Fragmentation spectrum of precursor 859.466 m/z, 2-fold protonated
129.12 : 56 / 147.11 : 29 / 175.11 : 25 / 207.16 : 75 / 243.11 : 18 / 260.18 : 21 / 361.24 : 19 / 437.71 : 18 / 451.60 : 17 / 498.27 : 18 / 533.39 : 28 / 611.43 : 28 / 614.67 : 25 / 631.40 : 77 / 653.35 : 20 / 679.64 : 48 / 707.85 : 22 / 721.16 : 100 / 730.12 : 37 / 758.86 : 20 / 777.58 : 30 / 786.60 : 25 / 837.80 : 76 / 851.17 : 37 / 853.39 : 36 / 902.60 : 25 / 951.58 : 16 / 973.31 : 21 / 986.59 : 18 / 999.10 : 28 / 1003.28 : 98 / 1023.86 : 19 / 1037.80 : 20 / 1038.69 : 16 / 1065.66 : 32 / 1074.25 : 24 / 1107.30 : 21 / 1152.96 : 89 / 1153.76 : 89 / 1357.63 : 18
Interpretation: LIRDLPGHYYETLK (0.99)
PTMs: none; Molecular formula: C80H124N20O22; Calculated mass: 1716.9199 Da; Bonds covered: 7 of 13; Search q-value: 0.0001; Protein: Rho GTPase-activating protein 23 (Arhgap23, Q69ZH9); Residues: 1016-1029; Taxon: Mus musculus; Residues whose order the peaks leave open: L1-D4, P6-H8, Y10-E11
Fragment matches:
y_1	147.11
y_2	260.18
y_3	361.24
y_5	653.35
y_9	1107.30
b_4	498.27
b_5	611.43
b_8	902.60
b_9	1065.66
b_9(2+)	533.39
b_11	1357.63
b_11(2+)	679.64
b_12(2+)	730.12
b_13(2+)	786.60
y_1-H2O	129.12
y_2-NH3	243.11

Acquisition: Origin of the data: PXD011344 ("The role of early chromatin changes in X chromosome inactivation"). The origin of the sample is Mus musculus. Conditions of this sample: strain: TX1072 female embryonic stem cell line or derived clone; material: embryonic stem cell nuclear extract; extract: anti-FLAG immunoprecipitation, on-bead digest. Proteins were digested with trypsin. The instrument in this experiment was Orbitrap Fusion; ions were fragmented by HCD. Fragment tolerance: 0.5 m/z.